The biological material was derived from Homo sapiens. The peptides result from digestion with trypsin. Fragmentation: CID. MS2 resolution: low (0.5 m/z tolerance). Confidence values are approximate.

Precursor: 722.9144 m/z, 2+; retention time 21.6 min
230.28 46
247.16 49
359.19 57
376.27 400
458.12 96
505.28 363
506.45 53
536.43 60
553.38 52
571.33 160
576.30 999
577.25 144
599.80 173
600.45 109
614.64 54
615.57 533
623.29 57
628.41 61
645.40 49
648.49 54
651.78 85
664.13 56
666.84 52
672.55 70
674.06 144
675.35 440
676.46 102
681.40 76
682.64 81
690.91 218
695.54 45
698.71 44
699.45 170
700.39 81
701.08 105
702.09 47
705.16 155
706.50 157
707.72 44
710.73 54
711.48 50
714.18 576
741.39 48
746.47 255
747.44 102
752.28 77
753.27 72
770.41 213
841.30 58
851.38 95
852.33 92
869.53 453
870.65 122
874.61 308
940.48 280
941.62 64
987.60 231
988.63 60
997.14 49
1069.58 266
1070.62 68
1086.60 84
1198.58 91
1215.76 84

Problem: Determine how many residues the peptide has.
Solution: 11 residues long.

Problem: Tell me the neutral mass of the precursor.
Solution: Using (m/z − 1.00728) × 2, the mass is 1443.814 Da.

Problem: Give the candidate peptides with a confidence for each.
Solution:
1) TQEVLQAVAEK[+229.1629], 99%

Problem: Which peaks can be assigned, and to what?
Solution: 359.19 (b3), 376.27 (y1), 458.12 (b4), 505.28 (y2), 506.45 (y2 iso1), 553.38 (b5-H2O), 571.33 (b5), 576.30 (y3), 577.25 (y3 iso1), 672.55 (y10++), 675.35 (y4), 676.46 (y4 iso1), 681.40 (b6-H2O), 699.45 (b6), 700.39 (b6 iso1), 714.18 (p-H2O++), 746.47 (y5), 747.44 (y5 iso1), 770.41 (b7), 851.38 (b8-H2O), 869.53 (b8), 870.65 (b8 iso1), 874.61 (y6), 940.48 (b9), 941.62 (b9 iso1), 987.60 (y7), 988.63 (y7 iso1), 1069.58 (b10), 1070.62 (b10 iso1), 1086.60 (y8), 1215.76 (y9)

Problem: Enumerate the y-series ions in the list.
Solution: y1, y2, y3, y4, y5, y6, y7, y8, y9 and y10.

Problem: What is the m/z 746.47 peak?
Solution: That peak, m/z 746.47, is y5: the last 5 residues (AVAEK), charge 1+.

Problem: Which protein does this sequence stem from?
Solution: A-kinase anchor protein 12 (AKAP12, Q02952), residues 1039 to 1049.

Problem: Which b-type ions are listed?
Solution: b3, b4, b5, b6, b7, b8, b9 and b10.